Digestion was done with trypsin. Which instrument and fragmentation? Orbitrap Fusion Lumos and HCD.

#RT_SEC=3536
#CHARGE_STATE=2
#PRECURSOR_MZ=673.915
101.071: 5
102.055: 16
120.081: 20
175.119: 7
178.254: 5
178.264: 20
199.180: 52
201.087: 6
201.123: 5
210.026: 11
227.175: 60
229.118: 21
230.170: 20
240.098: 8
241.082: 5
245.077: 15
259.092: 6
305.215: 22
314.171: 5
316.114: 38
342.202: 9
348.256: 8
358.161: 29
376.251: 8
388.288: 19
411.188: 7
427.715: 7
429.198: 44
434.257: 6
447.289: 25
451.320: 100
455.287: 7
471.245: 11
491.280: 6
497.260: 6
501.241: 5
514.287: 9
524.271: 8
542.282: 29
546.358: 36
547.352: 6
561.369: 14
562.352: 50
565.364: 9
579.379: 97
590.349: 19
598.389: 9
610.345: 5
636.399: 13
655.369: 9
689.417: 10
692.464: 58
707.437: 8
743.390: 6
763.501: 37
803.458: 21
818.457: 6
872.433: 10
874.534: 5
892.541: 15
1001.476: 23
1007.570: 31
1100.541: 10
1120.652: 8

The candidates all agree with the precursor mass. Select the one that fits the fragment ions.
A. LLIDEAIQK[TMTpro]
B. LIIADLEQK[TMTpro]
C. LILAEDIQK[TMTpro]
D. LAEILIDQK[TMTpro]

Option A: LLIDEAIQK[TMTpro].

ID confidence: very high
What each peak is: y1 = 451.320, y2 = 579.379, y3 = 692.464, y4 = 763.501, y5 = 892.541, y6 = 1007.570, y7 = 1120.652, b2 = 227.175, b4 = 455.287, b6 = 655.369, y2-18 = 561.369, y2-17 = 562.352, y5-18 = 874.534, a2 = 199.180, EA internal = 201.087, ID-28 internal = 201.123, ID internal = 229.118, DE internal = 245.077, EAI internal = 314.171, DEA internal = 316.114, LID internal = 342.202, IDE internal = 358.161, IDEA internal = 429.198, LIDE internal = 471.245, imm(Q) = 101.071, imm(E) = 102.055, whole tag = 305.215